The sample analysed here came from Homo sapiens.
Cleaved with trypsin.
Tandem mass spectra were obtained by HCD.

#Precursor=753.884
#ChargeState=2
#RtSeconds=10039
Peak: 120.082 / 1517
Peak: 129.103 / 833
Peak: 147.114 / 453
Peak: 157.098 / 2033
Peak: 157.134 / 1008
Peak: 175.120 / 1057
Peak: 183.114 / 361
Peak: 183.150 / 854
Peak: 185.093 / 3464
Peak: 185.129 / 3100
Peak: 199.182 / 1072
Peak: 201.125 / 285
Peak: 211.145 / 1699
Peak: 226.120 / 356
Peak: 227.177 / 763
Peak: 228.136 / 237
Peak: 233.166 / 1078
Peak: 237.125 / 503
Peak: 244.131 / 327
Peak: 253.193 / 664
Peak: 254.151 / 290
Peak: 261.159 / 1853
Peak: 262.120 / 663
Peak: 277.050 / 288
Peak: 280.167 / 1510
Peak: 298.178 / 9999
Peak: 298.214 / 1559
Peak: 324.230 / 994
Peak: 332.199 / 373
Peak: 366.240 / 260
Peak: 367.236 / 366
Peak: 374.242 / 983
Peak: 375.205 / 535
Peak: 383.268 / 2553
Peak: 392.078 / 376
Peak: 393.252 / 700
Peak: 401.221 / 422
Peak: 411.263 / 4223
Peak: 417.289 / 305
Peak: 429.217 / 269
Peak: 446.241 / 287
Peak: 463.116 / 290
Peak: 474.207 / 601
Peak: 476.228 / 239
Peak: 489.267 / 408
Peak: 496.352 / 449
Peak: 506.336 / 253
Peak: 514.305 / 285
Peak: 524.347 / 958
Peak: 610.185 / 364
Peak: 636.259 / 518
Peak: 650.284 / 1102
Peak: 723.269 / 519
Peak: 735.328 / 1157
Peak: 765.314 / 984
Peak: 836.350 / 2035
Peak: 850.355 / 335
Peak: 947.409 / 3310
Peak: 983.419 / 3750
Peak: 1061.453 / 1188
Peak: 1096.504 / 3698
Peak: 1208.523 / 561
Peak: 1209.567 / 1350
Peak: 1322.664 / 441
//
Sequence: SPLIIFADC[Carbamidomethyl]DLN[Deamidated]K
Match confidence: 99%
Matched intensity: 66% | Protein match: Cytosolic 10-formyltetrahydrofolate dehydrogenase (ALDH1L1, O75891) | Taxon: Homo sapiens
Peak labels: 120.082 (imm(F)); 129.103 (y(1)-H2O); 147.114 (y(1)); 157.098 (a(2)); 183.150 (PL-CO internal); 185.093 (b(2)); 199.182 (LI-CO internal); 211.145 (PL internal); 227.177 (LI internal); 233.166 (IF-CO internal); 244.131 (y(2)-H2O); 261.159 (IF internal); 280.167 (b(3)-H2O); 298.178 (b(3)); 324.230 (PLI internal); 332.199 (IFA internal); 383.268 (a(4)); 393.252 (b(4)-H2O); 411.263 (b(4)); 496.352 (a(5)); 506.336 (b(5)-H2O); 524.347 (b(5)); 650.284 (y(5)); 765.314 (y(6)); 836.350 (y(7)); 983.419 (y(8)); 1096.504 (y(9)); 1322.664 (y(11))